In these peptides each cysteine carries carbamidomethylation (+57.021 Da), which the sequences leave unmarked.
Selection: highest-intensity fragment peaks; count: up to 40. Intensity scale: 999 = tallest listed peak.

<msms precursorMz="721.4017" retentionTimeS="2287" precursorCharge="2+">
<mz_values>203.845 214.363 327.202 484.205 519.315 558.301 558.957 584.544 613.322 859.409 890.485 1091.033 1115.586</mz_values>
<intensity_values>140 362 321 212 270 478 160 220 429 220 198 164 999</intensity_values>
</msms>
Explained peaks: 519.315 y4, 890.485 y7 +EEI, 1115.586 y9 +PQ, 558.301 y9²⁺, 327.202 b3 +VVQ, 613.322 y10-H2O²⁺, 484.205 PQEE internal
Possible sequences:
1) VVQPQEEIATK(+72.02)K, 40%
Neutral mass: 1440.789 Da

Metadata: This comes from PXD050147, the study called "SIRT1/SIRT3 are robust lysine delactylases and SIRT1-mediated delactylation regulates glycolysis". This sample is of Homo sapiens origin. Conditions of this sample: strain: HepG2; material: cells; health: hepatoblastoma; genotype: wild type; extract: lysine lactylation peptide enrichment (pan anti-Kla). Proteolytic enzyme: trypsin. Fragmentation by HCD; spectra measured on Q Exactive HF.